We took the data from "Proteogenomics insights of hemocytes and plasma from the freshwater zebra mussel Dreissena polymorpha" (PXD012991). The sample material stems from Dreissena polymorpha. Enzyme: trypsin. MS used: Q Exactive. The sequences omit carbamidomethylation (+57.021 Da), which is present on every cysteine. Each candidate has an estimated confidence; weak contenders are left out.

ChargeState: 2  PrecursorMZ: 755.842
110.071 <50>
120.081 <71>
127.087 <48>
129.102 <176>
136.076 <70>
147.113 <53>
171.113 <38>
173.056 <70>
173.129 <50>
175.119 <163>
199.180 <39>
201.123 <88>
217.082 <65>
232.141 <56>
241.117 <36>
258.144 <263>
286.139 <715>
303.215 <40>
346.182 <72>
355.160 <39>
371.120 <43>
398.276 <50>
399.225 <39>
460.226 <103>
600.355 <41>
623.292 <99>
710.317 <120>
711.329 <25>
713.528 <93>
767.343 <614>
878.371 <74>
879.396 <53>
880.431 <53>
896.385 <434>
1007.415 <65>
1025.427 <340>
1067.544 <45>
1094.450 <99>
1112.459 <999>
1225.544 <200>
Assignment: DGLLSEEGSYNNGR
ID confidence: high
Lower-ranked matches: none in contention
Mods: none; Molecular formula: C61H95N19O26; Theoretical neutral mass: 1509.6696 Da; Intensity explained: 84%; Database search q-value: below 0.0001; Order not shown by the fragments: D1-G2
Fragment ions: 175.12 = y1, 232.14 = y2, 346.18 = y3, 460.23 = y4, 623.29 = y5, 710.32 = y6, 767.34 = y7, 896.39 = y8, 1025.43 = y9, 1112.46 = y10, 1225.54 = y11, 173.06 = b2, 286.14 = b3, 399.23 = b4, 878.37 = y8-H2O, 1007.42 = y9-H2O, 1094.45 = y10-H2O, 258.14 = a3, 171.11 = internal GL, 173.13 = internal LS-CO, 201.12 = internal LS, 217.08 = internal SE, 136.08 = immonium Y